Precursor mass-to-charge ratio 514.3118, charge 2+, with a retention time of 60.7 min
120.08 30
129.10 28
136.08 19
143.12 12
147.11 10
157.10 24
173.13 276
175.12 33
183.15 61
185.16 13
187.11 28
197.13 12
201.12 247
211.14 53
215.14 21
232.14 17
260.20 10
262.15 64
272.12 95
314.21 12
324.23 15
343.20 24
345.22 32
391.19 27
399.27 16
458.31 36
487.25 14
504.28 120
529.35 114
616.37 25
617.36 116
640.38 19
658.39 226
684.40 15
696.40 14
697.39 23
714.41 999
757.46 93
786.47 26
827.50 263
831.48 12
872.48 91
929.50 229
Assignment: TVLPLIESR
Match probability: 99%
Formula: C46H82N12O14
Calculated monoisotopic mass: 1026.6073 Da
Intensity explained: 65%
Bonds covered: 7 of 8
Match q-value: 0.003
Observed mass: 1026.609 Da
Peak labels: 173.13 (a2) | 175.12 (y1) | 183.15 (int. LP-28) | 201.12 (b2) | 211.14 (int. LP) | 262.15 (y2) | 314.21 (b3) | 324.23 (int. LPL) | 391.19 (y3) | 487.25 (y4-17) | 504.28 (y4) | 617.36 (y5) | 696.40 (y6-18) | 697.39 (y6-17) | 714.41 (y6) | 827.50 (y7)

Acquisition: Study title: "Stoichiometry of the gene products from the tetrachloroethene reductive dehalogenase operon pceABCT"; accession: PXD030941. The peptides come from proteins digested with trypsin. These spectra were measured on Orbitrap Exploris 480.